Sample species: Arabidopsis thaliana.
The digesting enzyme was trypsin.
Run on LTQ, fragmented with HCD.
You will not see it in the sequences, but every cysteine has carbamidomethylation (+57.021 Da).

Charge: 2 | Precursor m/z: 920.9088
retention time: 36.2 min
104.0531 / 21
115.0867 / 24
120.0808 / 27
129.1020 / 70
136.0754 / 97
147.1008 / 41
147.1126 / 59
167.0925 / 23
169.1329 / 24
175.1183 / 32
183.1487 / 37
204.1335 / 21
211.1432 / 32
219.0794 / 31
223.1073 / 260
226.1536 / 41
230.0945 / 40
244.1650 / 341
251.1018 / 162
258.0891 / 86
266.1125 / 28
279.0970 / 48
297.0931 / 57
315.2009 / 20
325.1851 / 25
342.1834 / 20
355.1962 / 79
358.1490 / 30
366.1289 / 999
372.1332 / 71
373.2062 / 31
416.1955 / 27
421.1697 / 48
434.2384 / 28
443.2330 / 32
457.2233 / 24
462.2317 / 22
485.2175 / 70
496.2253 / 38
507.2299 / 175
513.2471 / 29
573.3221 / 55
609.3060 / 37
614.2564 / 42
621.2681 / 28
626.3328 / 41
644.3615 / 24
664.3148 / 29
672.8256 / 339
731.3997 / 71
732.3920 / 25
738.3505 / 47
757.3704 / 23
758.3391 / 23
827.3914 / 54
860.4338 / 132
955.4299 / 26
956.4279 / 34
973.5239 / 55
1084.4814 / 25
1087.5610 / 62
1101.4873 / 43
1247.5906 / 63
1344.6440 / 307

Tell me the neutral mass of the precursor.
That works out to 1839.803 Da: (m/z − 1.00728) × 2.

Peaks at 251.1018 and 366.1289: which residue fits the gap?
That is a gap of 115.0271, so it matches aspartate (D) (residue mass 115.0269).

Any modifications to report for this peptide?
Negative.

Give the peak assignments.
y(1) +K: 147.1126
y(2) +P: 244.1650
y(3) +E: 373.2062
y(5) +SL: 573.3221
y(6) +A: 644.3615
y(8) +ES: 860.4338
y(9) +I: 973.5239
y(10) +N: 1087.5610
y(11) +C: 1247.5906
y(12) +P: 1344.6440
y(12)(2+): 672.8256
y(13)(2+) +M: 738.3505
b(2) +SY: 251.1018
b(3) +D: 366.1289
y(1)-H2O: 129.1020
y(2)-H2O: 226.1536
y(3)-H2O: 355.1962
y(12)-NH3(2+): 664.3148
a(2): 223.1073
internal PC-CO: 230.0945
internal PC: 258.0891
internal YD: 279.0970
internal PCN: 372.1332
internal PCNI: 485.2175
internal PCNIE: 614.2564
Imm-M: 104.0531
Imm-Y: 136.0754

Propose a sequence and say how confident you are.
SYDMPCNIESASLEPK
Probability: 0.99